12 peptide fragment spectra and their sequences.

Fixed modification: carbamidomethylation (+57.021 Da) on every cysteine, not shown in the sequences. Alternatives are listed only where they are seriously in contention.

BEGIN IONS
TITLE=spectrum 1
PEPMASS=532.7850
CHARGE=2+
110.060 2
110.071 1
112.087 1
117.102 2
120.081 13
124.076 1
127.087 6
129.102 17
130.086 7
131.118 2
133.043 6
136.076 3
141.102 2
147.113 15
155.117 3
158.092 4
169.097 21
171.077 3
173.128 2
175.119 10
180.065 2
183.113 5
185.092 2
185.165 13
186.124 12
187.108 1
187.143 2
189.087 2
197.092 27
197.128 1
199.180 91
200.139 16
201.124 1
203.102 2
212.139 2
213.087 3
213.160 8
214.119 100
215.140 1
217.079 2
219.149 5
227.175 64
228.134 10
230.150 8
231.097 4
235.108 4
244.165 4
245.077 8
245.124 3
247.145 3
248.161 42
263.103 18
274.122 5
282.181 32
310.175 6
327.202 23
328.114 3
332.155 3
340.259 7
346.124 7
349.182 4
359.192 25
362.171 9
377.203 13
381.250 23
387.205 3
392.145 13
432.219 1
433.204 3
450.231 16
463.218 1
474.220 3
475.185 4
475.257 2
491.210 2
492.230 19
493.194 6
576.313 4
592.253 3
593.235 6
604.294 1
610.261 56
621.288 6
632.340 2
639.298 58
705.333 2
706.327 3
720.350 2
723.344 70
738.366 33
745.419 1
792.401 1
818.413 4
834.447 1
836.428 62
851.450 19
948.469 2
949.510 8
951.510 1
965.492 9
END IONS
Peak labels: b2 (214.12); y5 (639.30); y2 (248.16); y6 (738.37); b2-NH3 (197.09); y3-H2O (359.19); b3 (327.20); y4 (492.23); y7 (851.45); y1-H2O (129.10); y1 (147.11); y3 (377.20); int FDE (392.15); immonium F (120.08); a2 (186.12); int VFD (362.17); y8 (965.49); y2-H2O (230.15); int DET (346.12); y1-NH3 (130.09); y5-H2O (621.29); b3-NH3 (310.18); int FDET (493.19); int DET-H2O (328.11); y4-H2O (474.22); int VFDE (491.21); y6-H2O (720.35); y8-NH3 (948.47); int LVFD (475.26)
Best hit: VNLVFDETK (prob. 0.99)
Mass error: +0.4 ppm
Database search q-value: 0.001

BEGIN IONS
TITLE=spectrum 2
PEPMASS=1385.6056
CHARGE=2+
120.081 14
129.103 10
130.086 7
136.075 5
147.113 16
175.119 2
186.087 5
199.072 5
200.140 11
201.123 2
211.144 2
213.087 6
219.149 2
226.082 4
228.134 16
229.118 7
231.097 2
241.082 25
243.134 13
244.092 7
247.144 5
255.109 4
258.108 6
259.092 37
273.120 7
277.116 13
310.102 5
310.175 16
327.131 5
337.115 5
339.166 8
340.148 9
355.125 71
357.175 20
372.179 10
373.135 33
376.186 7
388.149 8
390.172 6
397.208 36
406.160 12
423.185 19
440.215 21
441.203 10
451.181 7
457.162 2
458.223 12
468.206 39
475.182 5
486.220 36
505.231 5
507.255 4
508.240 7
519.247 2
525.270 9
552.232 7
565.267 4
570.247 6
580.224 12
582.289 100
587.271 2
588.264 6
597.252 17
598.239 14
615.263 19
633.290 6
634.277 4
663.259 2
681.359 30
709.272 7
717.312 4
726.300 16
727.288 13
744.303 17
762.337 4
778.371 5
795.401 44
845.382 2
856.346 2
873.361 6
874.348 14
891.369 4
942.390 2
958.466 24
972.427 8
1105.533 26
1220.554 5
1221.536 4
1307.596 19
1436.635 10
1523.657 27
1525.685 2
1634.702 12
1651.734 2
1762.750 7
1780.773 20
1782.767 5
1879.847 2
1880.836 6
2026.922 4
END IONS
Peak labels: y5 (582.29); b3-H2O (355.13); y7 (795.40); b4-H2O (468.21); b2 (259.09); b4 (486.22); y3 (397.21); b3 (373.14); y6 (681.36); y13 (1523.66); y9 (1105.53); b2-H2O (241.08); y8 (958.47); int ENL (357.18); y15 (1780.77); b5 (615.26); y11 (1307.60); b5-H2O (597.25); b6 (744.30); y2 (310.18); b6-H2O (726.30); y1 (147.11); int NL (228.13); immonium F (120.08); b5-NH3 (598.24); b7-NH3 (874.35); int EF (277.12); int LE (243.13); b6-NH3 (727.29); a4 (458.22); int EEF (406.16); y14-NH3 (1634.70); int NL-CO (200.14); int LEE (372.18); y12 (1436.64); y1-H2O (129.10); y4 (525.27); int ENL-H2O (339.17); b8-H2O (972.43); int EEF-H2O (388.15); int VE (229.12); int GQS (273.12); y15-H2O (1762.75); int EFV (376.19); y1-NH3 (130.09); y4-NH3 (508.24); int EN (244.09); int EQ (258.11); b7-H2O (873.36); immonium Y (136.08); int EEFV (505.23); y7-NH3 (778.37); y10 (1220.55); int GQ (186.09); int FV (247.14); y13 2+ (762.34); y4-H2O (507.26); b7 (891.37); int GQS-H2O (255.11); int EN-H2O (226.08); y17 (2026.92); y5-NH3 (565.27); a2 (231.10); a5 (587.27); y16 (1879.85); int LEEF (519.25); int FV-CO (219.15); int VE-CO (201.12); y14 (1651.73)
Best hit: EENLEEFVEQSESDFYNVGQSYK (prob. 0.99)
Mass error: +1.3 ppm
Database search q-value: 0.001

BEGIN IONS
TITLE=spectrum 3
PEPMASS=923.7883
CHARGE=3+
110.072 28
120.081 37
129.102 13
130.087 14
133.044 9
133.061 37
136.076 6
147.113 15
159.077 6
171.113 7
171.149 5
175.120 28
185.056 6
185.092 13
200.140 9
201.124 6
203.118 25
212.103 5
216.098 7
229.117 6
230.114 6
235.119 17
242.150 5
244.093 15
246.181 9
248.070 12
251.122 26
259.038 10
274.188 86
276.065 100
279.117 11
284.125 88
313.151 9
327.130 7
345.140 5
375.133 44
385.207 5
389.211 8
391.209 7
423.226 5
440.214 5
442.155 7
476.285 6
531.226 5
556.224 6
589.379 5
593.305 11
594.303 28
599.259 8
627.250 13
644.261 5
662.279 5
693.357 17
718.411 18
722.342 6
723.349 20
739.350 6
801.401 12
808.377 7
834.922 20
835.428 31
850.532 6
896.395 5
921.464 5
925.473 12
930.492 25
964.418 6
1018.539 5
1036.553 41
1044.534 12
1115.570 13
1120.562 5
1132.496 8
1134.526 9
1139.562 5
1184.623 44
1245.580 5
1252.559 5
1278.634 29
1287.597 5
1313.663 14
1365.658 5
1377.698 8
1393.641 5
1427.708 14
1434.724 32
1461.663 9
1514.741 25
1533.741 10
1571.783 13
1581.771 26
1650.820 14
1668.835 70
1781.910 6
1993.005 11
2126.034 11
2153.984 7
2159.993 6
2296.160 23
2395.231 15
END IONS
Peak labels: b2 (276.07); y15 (1668.84); b3 (375.13); y13 (1434.72); y15 2+ isotope (835.43); y11 (1278.63); y1 (175.12); immonium H (110.07); y8 (930.49); y21 (2296.16); y15 2+ (834.92); y6 (718.41); y22 (2395.23); y15-H2O (1650.82); y14 (1571.78); y10 (1115.57); y9 (1044.53); a2 (248.07); y18-H2O (1993.01); immonium C(cam) (133.04); y12 (1377.70); int PHGV (391.21); int NPD (327.13); y4 (476.29); y16 (1781.91); immonium Y (136.08); int VGLD (385.21); int DQT (345.14); b5 (531.23)
Best hit: DCVVGLDQTLPHGVYANPDELSTLR (prob. 0.99)
Mass error: -0.3 ppm
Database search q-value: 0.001

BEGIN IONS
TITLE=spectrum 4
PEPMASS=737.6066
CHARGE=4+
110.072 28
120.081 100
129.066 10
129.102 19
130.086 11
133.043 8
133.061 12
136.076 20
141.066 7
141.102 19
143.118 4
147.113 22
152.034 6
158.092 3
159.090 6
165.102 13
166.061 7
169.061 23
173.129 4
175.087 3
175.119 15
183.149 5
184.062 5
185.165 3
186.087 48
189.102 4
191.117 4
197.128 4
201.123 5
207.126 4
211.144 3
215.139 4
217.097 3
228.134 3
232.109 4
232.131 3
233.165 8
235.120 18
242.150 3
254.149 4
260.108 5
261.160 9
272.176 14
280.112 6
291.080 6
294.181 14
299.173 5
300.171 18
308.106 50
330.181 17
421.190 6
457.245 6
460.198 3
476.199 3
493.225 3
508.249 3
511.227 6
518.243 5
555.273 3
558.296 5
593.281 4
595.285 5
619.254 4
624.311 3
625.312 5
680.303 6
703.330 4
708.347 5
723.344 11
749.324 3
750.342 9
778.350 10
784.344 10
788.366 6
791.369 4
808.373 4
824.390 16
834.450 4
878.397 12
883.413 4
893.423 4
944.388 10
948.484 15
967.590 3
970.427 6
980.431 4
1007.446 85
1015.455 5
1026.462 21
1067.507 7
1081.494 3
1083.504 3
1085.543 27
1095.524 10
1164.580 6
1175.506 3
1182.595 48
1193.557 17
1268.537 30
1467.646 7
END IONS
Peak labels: immonium F (120.08); y9 (1182.60); b2 (186.09); immonium H (110.07); y8 (1085.54); b2-NH3 (169.06); y1 (147.11); immonium Y (136.08); y1-H2O (129.10); y7 (948.48); y2 (294.18); y1-NH3 (130.09); y9-H2O (1164.58); y3 (457.25); int PHNYL (625.31); b3 (299.17); y4 (558.30); b17 2+ (883.41); a2 (158.09); int AAV (242.15)
Best hit: GQLSDALTHYHAAVEGDPHNYLTYFK (prob. 0.90)
Mass error: +1.2 ppm
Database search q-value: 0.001

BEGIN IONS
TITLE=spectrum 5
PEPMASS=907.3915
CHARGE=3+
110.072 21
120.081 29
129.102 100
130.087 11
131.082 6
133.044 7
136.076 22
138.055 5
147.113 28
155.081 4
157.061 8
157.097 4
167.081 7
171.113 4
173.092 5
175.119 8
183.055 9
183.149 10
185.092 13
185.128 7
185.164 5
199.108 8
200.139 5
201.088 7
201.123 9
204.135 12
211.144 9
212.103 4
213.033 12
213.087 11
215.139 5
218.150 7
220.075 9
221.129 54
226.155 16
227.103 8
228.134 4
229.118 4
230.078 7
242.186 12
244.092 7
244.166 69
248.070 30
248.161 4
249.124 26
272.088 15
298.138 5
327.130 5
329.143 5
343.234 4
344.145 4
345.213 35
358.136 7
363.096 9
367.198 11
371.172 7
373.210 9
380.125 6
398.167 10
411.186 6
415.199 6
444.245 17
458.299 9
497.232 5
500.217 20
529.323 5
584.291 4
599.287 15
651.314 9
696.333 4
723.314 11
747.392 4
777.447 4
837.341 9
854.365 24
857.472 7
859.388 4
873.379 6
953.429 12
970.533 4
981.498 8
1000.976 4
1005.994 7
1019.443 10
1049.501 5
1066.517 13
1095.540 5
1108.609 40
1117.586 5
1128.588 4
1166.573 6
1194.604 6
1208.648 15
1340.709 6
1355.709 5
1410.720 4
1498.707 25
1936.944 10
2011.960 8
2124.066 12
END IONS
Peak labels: y1-H2O (129.10); y2 (244.17); b2 (248.07); immonium F (120.08); y1 (147.11); immonium Y (136.08); immonium H (110.07); y2-H2O (226.16); y1-NH3 (130.09); y17-CH4SO (1936.94); a2 (220.08); b3 (363.10); immonium C(cam) (133.04); int DQN (358.14); int NDP (327.13); y7 (777.45); y3 (343.23); y17 2+ (1000.98)
Best hit: SCDQNDPMACHYLFGM[Oxidation]YLTGVPK (prob. 0.90)
Mass error: -0.5 ppm
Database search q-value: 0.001

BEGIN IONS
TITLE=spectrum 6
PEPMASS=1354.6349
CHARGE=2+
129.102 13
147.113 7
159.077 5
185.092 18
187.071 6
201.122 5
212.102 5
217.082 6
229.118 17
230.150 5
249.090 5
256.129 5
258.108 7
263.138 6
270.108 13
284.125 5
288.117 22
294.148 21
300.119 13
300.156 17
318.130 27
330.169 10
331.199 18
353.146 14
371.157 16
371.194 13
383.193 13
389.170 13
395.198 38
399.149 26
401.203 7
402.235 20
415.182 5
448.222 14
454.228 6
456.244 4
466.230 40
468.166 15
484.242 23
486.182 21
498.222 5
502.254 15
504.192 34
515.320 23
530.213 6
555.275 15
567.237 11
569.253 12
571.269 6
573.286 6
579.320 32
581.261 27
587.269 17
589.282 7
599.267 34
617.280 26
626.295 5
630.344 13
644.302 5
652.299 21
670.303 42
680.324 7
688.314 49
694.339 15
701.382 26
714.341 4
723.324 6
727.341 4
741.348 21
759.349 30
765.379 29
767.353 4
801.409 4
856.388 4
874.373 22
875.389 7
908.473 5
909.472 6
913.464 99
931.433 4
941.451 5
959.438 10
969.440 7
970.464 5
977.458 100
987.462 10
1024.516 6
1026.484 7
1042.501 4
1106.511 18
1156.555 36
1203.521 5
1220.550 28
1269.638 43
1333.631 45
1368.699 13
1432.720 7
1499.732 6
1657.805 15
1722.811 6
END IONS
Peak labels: y9 (977.46); y9-CH4SO (913.46); b7 (688.31); y12 (1333.63); y12-CH4SO (1269.64); b7-H2O (670.30); y4 (466.23); y3 (395.20); y11-CH4SO (1156.56); b5 (504.19); b6-H2O (599.27); y5 (579.32); b8 (759.35); y7 (765.38); y11 (1220.55); int TTD (318.13); int PDAD (399.15); y7-CH4SO (701.38); b6 (617.28); y5-CH4SO (515.32); b3 (288.12); b9 (874.37); y2 (294.15); b8-H2O (741.35); b5-H2O (486.18); y4-CH4SO (402.24); y3-CH4SO (331.20); y10 (1106.51); int DL (229.12); int DLA (300.16); b4-H2O (371.16); y6 (694.34); y16-CH4SO (1657.81); y4-H2O (448.22); b3-H2O (270.11); int DLAA (371.19); b4 (389.17); int TTD-H2O (300.12); y6-CH4SO (630.34); y1-H2O (129.10); y13-CH4SO (1368.70); int TDL (330.17); b10 (987.46); y9-H2O (959.44); int TDLA (401.20); int AAD (258.11); a6 (589.28); y13 (1432.72); b10-H2O (969.44); y1 (147.11); b11-H2O (1026.48); y14-CH4SO (1499.73); int INEP (454.23); b2 (187.07); int TD (217.08); int PDA (284.13); y2-CH4SO (230.15); y11-NH3 (1203.52); int DADL (415.18); int TM[Oxidation] (249.09); int DL-CO (201.12); a2 (159.08); y10-CH4SO (1042.50); int VINE (456.24)
Best hit: DATTDLAADLGTMVINEPDADLATM[Oxidation]K (prob. 0.99)
Mass error: -0.6 ppm
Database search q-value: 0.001

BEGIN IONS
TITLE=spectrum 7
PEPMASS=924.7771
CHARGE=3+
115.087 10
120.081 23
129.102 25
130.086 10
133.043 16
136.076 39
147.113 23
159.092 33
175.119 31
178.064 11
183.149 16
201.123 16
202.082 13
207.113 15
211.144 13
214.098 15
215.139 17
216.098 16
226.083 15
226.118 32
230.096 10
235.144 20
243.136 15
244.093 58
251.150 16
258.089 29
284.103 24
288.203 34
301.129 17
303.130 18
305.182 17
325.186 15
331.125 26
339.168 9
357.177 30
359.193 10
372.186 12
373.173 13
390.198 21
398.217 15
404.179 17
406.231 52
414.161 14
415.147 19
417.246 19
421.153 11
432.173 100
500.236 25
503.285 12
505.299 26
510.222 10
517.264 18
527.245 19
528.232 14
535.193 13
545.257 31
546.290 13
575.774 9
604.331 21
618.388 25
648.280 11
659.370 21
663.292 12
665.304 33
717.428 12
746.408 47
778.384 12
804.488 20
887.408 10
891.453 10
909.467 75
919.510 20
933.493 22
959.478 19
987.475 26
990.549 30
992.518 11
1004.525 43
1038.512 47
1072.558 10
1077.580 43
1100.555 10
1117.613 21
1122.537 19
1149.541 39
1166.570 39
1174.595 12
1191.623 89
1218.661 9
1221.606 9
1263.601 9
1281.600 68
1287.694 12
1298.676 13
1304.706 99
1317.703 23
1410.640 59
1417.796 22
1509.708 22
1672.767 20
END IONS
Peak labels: y7 (909.47); y10 (1281.60); y11 (1410.64); y8 (1038.51); y6 (746.41); y9-NH3 (1149.54); immonium Y (136.08); y9 (1166.57); y2 (288.20); y1 (175.12); y12 (1509.71); y5 (659.37); y13 (1672.77); y3 (417.25); immonium C(cam) (133.04); a2 (183.15); int PQV (325.19); int PCYN (535.19); y4 (546.29); b2 (211.14); int PCYNK (663.29); int PCY (421.15); b5 (648.28); y7-H2O (891.45); b9 (1100.56); a9 (1072.56)
Best hit: IPCYNKPQVYVEDQEYSLEEIR (prob. 0.99)
Mass error: -0.6 ppm
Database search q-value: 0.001

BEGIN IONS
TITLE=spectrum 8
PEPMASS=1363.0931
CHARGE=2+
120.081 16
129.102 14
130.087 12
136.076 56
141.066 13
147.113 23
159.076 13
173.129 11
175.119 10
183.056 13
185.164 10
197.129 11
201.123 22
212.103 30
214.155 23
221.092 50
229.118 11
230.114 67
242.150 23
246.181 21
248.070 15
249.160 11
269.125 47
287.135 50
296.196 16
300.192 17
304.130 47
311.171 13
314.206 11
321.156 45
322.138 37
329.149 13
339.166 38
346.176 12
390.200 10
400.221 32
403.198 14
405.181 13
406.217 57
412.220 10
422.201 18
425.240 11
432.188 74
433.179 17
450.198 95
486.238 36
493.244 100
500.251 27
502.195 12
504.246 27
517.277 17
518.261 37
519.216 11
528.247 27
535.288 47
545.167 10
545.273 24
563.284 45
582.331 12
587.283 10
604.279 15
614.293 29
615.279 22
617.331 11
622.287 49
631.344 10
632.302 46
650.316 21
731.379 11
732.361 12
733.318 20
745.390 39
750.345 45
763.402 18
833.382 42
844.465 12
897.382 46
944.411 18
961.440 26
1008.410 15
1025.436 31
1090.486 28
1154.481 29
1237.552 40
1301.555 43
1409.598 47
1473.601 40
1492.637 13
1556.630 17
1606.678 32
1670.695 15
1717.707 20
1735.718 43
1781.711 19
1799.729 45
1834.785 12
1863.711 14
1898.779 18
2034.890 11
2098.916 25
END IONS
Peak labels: y4 (493.24); b4 (450.20); b4-H2O (432.19); int TQ (230.11); y3 (406.22); immonium Y (136.08); b2 (221.09); int GTQ (287.14); y5 (622.29); int GTQ-H2O (269.13); b3-H2O (304.13); y12-CH4SO (1409.60); a5 (535.29); y7 (897.38); b6-H2O (632.30); b5 (563.28); y15-CH4SO (1799.73); y6 (750.35); y10 (1301.56); y7-CH4SO (833.38); y12 (1473.60); y10-CH4SO (1237.55); b7-H2O (745.39); b3 (322.14); int GTQI (400.22); y8 (1025.44); int TQ-H2O (212.10); y9 (1154.48); y9-CH4SO (1090.49); y8-CH4SO (961.44); y18-CH4SO (2098.92); b5-H2O (545.27); int QI (242.15); int QI-CO (214.16); y1 (147.11); int IS (201.12); b6 (650.32); y2 (246.18); y6-NH3 (733.32); b7 (763.40); a4 (422.20); y16-CH4SO (1898.78); int SLV (300.19); y13-CH4SO (1556.63); int ISL-H2O (296.20); immonium F (120.08); y8-NH3 (1008.41); y5-H2O (604.28); int SC (248.07); y1-H2O (129.10); y15 (1863.71); int GT (159.08); int GT-H2O (141.07); y1-NH3 (130.09); b8-H2O (844.47); int ISL (314.21); int IS-CO (173.13); int VE (229.12)
Best hit: YGTQISLVENM[Oxidation]GDFEQM[Oxidation]QESCVK (prob. 0.99)
Mass error: -0.0 ppm
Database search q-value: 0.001

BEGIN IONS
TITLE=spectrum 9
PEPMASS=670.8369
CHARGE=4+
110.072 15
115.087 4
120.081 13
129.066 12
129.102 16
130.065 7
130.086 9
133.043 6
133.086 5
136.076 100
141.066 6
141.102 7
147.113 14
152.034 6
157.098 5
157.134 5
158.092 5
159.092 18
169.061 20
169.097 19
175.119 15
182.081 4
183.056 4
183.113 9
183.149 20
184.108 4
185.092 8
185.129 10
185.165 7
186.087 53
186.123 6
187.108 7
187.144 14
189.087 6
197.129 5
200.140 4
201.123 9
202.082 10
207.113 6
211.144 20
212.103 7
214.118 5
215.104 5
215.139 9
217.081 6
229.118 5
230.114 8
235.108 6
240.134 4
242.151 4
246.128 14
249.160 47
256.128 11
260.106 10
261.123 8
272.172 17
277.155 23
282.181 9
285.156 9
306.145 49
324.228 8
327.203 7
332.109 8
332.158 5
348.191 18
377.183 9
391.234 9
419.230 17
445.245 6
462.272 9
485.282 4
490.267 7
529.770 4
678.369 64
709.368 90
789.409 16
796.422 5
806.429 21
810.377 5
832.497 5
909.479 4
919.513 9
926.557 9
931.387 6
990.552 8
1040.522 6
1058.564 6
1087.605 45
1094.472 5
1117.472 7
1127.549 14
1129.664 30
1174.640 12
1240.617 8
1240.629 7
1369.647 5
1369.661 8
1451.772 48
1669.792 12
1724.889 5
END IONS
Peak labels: immonium Y (136.08); y6 (678.37); int YAA (306.15); a2 (249.16); y10 (1087.61); b2 (277.16); y7 (806.43); b3 (348.19); immonium W (159.09); b4 (419.23); y2 (272.17); y7-NH3 (789.41); immonium H (110.07); y1 (175.12); y11 (1174.64); int SPA (256.13); a4 (391.23); int PAI (282.18); y8 (919.51); y9 (990.55); int AAS (230.11); int AAS-H2O (212.10); y1-NH3 (158.09)
Best hit: IYAASNEHTGYWLSPAIQPTHAPR (prob. 0.90)
Mass error: -0.3 ppm
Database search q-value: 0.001

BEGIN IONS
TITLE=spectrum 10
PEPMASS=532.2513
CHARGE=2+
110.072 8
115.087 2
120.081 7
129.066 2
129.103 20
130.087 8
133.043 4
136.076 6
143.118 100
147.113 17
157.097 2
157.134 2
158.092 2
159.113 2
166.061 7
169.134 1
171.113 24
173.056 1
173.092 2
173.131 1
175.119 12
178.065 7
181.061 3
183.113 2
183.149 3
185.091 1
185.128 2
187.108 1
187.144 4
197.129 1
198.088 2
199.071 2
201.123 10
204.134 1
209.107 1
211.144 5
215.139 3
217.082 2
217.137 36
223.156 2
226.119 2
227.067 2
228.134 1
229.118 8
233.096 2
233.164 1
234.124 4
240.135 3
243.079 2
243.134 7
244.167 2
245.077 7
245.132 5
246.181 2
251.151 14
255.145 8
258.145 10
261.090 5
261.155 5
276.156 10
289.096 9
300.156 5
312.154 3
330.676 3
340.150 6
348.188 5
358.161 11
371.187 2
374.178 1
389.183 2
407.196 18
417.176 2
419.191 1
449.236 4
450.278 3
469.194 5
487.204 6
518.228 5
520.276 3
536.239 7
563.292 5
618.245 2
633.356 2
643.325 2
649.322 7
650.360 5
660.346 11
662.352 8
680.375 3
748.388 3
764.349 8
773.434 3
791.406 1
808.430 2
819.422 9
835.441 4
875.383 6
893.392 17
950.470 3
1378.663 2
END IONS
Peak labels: a2 (143.12); b2 (171.11); y1-H2O (129.10); y3 (407.20); y7 (893.39); y1 (147.11); int EDL (358.16); y2-H2O (258.15); y2 (276.16); y6 (764.35); y1-NH3 (130.09); y5 (649.32); y4 (536.24); int EDL-H2O (340.15); y7-H2O (875.38); int EDLE (487.20); b3 (300.16); y4-H2O (518.23); y3-H2O (389.18)
Best hit: AVEDLEMEK (prob. 0.99)
Mass error: -2.1 ppm
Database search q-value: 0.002

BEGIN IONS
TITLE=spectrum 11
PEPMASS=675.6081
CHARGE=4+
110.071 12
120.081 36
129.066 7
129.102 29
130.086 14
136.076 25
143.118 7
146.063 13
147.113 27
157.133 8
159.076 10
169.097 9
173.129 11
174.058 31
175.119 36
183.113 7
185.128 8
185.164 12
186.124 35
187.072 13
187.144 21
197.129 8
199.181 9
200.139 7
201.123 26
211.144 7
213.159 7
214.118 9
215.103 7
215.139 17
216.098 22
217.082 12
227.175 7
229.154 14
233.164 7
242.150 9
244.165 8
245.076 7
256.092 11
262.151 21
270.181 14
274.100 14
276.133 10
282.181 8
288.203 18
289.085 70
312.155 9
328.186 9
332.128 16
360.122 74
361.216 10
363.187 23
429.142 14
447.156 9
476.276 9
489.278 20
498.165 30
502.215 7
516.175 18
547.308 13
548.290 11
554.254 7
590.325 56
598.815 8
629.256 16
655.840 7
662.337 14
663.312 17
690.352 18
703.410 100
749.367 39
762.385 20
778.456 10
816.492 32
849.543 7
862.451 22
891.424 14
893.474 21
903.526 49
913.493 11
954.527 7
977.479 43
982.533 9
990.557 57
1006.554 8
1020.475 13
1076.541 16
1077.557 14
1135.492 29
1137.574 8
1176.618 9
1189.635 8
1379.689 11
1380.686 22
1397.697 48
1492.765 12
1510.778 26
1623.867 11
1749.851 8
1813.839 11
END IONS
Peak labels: b13 (1397.70); y9 (977.48); y7 (749.37); b2 2+ (129.10); y1 (147.11); b14 (1510.78); y3 (363.19); b13-NH3 (1380.69); y8 (862.45); b13-H2O 2+ (690.35); y10 (1076.54); y1-NH3 (130.09); y6 (662.34); y5 (547.31); b14-H2O (1492.77); b15 (1623.87); b13-H2O (1379.69); y4 (476.28); int LVD (328.19); y11 (1189.64); b11 2+ (598.82); int PNENV (554.25); b12 2+ (655.84)
Best hit: KKPNENVSLADNSLLVDISDALSEK (prob. 0.99)
Mass error: +0.3 ppm
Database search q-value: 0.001

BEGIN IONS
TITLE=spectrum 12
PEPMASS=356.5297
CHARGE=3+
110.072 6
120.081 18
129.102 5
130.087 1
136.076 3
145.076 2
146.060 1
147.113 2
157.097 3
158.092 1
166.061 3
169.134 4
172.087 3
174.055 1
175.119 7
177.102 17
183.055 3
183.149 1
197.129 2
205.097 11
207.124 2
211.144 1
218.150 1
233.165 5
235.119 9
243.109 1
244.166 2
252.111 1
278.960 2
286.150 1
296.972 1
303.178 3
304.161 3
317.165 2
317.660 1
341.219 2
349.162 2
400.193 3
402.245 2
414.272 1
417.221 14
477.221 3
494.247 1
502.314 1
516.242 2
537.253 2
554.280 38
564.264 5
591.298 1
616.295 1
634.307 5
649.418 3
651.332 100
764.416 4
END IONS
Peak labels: y5 (651.33); y4 (554.28); immonium F (120.08); int GF-CO (177.10); y3 (417.22); int GF (205.10); int PH (235.12); y1 (175.12); immonium H (110.07); a2 (129.10); y5-NH3 (634.31); y6 (764.42); b2 (157.10); y3-NH3 (400.19); y2 (303.18); int PHNQ (477.22); int PH-CO (207.12); y4-NH3 (537.25); int PHN (349.16); int NQ (243.11); y5-NH3 2+ (317.66); int IP-CO (183.15); int HN (252.11); int IP (211.14); y1-NH3 (158.09)
Best hit: VGFIPHNQR (prob. 0.99)
Mass error: +0.1 ppm
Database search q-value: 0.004

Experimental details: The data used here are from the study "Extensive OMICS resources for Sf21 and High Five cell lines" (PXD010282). Organisms in this study: Spodoptera frugiperda and Trichoplusia ni. The protease used was trypsin. Peaks come from MaxQuant's processed lists, in which most multiply charged fragments are given as 1+.